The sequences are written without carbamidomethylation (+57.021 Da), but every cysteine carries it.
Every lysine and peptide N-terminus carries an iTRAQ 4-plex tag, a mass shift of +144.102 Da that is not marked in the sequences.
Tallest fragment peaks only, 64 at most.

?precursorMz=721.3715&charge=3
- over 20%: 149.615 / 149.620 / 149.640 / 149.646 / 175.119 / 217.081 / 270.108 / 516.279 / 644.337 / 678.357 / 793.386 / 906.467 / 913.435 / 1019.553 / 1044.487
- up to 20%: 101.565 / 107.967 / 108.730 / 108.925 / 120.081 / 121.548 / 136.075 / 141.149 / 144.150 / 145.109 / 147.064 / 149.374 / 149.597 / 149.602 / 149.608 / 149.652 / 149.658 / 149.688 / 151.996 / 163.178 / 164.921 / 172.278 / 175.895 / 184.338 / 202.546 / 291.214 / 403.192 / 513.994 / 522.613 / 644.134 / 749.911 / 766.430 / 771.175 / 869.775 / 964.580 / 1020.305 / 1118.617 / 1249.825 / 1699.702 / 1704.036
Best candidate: EEIQPGDMVIIDQFIDR [firm]
PTMs: only the fixed ones
Calculated monoisotopic mass: 2161.0847 Da
Precursor mass error: +3.7 ppm
Species: Mus musculus
Precursor neutral mass: 2161.093 Da
Annotation:
immonium F 120.081
tag ion 145.109
y1 175.119
internal PGD 270.108
b2 403.192
b3 516.279
b4 644.337
y5 678.357
y6 793.386
y7 906.467
b7 913.435
y8 1019.553
b8 1044.487
y9 1118.617

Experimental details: The origin of the sample is Mus musculus. Experimental condition: material: sperm; itraq mix: Cmtm4 knockout and wild type. Digestion protease: trypsin. Acquired on Q Exactive.